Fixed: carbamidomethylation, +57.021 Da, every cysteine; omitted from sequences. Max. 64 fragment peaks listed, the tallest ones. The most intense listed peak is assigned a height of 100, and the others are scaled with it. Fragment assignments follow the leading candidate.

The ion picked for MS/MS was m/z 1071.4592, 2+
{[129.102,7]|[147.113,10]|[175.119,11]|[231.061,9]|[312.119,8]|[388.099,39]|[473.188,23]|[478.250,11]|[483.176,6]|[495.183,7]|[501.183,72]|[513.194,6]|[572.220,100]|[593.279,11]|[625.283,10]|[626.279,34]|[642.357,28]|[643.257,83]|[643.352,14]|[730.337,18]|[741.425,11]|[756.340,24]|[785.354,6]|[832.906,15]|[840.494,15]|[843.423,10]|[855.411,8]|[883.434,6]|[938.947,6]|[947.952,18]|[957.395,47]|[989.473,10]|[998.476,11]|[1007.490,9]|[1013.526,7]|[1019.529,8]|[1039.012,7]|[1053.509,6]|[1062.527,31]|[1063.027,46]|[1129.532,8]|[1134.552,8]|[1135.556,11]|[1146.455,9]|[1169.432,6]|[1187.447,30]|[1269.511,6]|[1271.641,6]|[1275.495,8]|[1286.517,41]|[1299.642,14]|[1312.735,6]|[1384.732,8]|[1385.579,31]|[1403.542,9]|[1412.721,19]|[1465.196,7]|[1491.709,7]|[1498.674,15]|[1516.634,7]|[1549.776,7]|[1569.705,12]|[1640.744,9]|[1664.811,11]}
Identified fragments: {"626.279": "b6", "147.113": "y1", "1146.455": "y9", "1275.495": "y10", "312.119": "b3", "495.183": "b5-H2O", "129.102": "y1-H2O", "1516.634": "y12", "513.194": "b5", "785.354": "y6"}
Best candidate: (-17.03)-QEASNLLQESNCSQYMEK
Reliability: highly likely
Calculated mass: 2140.9041 Da | Cleavages seen: 7 of 17 | Source protein: Cullin-2 (Cul2, Q9D4H8) | Residues: 221-238 | Precursor neutral mass: 2140.904 Da | Order not shown by the fragments: Q1-A3, S4-N5, L7-Q8, S10-C12, S13-E17
Probably co-isolated: ERVEAVNMAEGIIHDTETK, charge 2, m/z 1071.52; its peaks: y4 478.250, y5 593.279, y6 730.337, y7 843.423, y9 1013.526, b10 1129.532, b12 1299.642, b13 1412.721, b14 1549.776, b15 1664.811

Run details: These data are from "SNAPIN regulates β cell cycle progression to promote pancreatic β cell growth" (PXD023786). Derived from Mus musculus. Experimental condition: strain: Min6; material: pancreatic beta cell line cells; treatment: anti-Flag pull-down; extract: Flag immunoprecipitation eluate. Proteins were cut into peptides with trypsin. The fragmentation method was HCD, and the measurements were made on Orbitrap Fusion Lumos.